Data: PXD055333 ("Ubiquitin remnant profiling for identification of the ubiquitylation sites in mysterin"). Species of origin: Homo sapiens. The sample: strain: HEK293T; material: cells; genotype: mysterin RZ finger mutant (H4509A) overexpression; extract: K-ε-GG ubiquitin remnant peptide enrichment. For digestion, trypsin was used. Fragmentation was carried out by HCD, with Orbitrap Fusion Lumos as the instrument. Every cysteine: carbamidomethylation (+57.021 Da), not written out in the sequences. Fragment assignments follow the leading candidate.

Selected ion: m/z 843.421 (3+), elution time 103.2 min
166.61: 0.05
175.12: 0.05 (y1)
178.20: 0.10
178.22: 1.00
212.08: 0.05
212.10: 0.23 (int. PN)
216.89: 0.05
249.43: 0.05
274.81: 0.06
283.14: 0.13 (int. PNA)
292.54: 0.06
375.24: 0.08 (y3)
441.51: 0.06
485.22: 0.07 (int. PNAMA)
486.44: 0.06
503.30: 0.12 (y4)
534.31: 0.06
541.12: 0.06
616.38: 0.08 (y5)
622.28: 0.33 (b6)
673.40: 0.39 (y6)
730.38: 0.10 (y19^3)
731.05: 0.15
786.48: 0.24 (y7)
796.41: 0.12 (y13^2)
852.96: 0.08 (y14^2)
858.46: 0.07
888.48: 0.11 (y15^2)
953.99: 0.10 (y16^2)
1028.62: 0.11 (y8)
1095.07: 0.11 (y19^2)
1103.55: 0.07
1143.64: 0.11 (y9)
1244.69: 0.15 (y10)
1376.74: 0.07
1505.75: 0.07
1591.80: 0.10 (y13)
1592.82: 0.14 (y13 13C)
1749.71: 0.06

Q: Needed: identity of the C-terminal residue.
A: Arginine (R).

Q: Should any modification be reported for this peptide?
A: Yes, list cyclisation to pyroglutamate on the N-terminus and a diglycine remnant of ubiquitin on K15.

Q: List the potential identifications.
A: {"(-17.03)-QDLPNAMAISEMTDK(+114.04)LGLQSLR": "99%"}